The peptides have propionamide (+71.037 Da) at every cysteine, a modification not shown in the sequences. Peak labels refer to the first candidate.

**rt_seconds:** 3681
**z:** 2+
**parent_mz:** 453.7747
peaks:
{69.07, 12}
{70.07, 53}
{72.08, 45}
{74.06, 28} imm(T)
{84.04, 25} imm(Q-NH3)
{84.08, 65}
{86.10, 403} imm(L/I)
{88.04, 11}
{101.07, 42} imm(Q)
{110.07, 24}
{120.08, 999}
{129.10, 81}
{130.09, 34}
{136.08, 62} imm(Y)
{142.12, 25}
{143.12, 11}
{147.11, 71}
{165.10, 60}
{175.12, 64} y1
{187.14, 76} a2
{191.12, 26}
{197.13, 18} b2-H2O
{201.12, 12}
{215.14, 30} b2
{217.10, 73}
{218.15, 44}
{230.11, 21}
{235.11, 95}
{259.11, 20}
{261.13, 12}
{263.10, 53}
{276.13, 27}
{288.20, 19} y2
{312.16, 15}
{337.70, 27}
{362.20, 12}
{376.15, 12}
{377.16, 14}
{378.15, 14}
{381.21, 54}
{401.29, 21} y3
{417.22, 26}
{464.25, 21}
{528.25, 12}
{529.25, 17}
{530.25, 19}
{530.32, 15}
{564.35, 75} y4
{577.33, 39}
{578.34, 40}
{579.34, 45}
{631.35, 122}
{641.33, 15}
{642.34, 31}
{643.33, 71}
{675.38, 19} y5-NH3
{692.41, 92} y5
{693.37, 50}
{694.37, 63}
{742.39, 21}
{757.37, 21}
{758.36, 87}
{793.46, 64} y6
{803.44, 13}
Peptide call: ITQYLIR, probability 99%
Elemental formula: C42H71N11O11; Monoisotopic mass: 905.5335 Da; Share of listed intensity explained: 27%; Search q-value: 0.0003; Protein: Protein MAK16 homolog (MAK16, Q9BXY0); Residues: 116-122; Taxon: Homo sapiens; Observed mass: 905.535 Da

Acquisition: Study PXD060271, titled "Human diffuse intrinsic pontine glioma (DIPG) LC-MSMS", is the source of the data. Sampled organism(s): Homo sapiens. Proteins were proteolysed with trypsin. For these measurements the instrument was Q Exactive HF and fragmentation was done by HCD.